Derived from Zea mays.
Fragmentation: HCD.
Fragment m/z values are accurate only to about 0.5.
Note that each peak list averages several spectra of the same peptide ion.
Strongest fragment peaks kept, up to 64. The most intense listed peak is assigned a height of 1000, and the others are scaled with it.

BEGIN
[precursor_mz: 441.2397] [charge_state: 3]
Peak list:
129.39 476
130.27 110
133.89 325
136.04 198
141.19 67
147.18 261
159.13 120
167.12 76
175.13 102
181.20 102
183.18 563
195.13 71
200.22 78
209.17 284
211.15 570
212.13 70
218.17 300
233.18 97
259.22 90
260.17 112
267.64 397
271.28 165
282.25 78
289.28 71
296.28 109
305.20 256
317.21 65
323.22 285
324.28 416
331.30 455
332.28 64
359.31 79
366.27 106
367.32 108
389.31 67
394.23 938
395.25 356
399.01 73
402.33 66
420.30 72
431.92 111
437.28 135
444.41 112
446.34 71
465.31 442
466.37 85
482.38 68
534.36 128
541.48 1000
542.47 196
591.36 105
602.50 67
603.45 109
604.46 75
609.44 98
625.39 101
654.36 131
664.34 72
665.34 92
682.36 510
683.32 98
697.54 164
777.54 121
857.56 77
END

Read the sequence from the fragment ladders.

Precursor: m/z 441.2397; charge: 3+; neutral mass: 1320.697 Da.

For the y series, read from the C-terminus and start from water plus a proton (19.018):
y1 147.18: +128.16 = K/Q
y2 218.17: +70.99 = A
y3 331.30: +113.13 = L/I
y4 444.41: +113.11 = L/I
y5 541.48: +97.07 = P
y 697.54: +156.06 = possibly R, or G + V
y 857.56: +160.02 = possibly C + G
Between the last y ion and the whole peptide (MH+): 464.14 = an open gap

b ions: N-terminus first, starting mass one proton (1.007):
b2 209.17: +208.16 = possibly A + H
b3 323.22: +114.05 = N
b4 394.23: +71.01 = A
b5 465.31: +71.08 = A
b 625.39: +160.08 = possibly C + G
b 682.36: +56.97 = G

b 682.36 plus y 541.48 differs from the neutral mass plus two protons by 98.87 = V

Partial sequence: [208.16]NAA[160.08]GVPLLA(K/Q). I and L are not distinguished.

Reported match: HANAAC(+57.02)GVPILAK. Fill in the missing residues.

HA accounts for the 208.16 gap (calc. 208.096).
C(+57.02) accounts for the 160.08 gap (calc. 160.031).
Calculated mass 1320.697 Da; observed 1320.697 Da.

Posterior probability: 99%
Peak assignments:
* 147.18 = y1
* 181.20 = a2
* 200.22 = y2-H2O
* 209.17 = b2
* 218.17 = y2
* 233.18 = b5 2+
* 271.28 = y5 2+
* 305.20 = b3-H2O
* 323.22 = b3
* 331.30 = y3
* 366.27 = a4
* 394.23 = b4
* 395.25 = b4 isotope
* 437.28 = a5
* 444.41 = y4
* 465.31 = b5
* 466.37 = b5 isotope
* 541.48 = y5
* 542.47 = y5 isotope
* 625.39 = b6
* 664.34 = b7-H2O
* 665.34 = b7-NH3
* 682.36 = b7
* 683.32 = b7 isotope
* 697.54 = y7
* 857.56 = y8